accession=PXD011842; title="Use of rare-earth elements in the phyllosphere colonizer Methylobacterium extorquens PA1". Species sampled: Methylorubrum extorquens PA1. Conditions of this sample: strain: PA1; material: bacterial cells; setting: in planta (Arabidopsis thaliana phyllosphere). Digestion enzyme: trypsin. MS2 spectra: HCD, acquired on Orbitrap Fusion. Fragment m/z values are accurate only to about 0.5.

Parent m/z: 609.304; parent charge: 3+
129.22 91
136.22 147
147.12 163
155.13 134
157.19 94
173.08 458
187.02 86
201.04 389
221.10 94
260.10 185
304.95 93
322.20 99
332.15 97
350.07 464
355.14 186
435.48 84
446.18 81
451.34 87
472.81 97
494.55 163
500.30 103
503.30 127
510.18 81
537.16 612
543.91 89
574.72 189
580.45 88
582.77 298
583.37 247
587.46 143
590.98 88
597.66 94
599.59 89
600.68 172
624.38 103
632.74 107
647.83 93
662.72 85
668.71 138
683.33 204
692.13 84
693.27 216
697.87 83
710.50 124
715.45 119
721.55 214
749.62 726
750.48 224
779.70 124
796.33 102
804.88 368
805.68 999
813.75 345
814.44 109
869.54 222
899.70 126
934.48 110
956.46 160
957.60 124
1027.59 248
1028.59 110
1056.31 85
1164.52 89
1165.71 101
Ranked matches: {"AEQGYIHAGPSGAGHFVK": 0.99}
PTMs: none | Formula: C82H120N24O24 | Share of listed intensity explained: 30% | Bond coverage: 8 of 17 | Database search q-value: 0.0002 | Observed mass: 1824.890 Da
Annotated peaks:
147.12: y(1)
587.46: y(5)
715.45: y(7)
956.46: y(10)
1027.59: y(11)
1164.52: y(12)
582.77: y(12)^2
749.62: y(15)^2
813.75: y(16)^2
201.04: b(2)
173.08: a(2)
136.22: imm(Y)
957.60: y(10) M+1
1028.59: y(11) M+1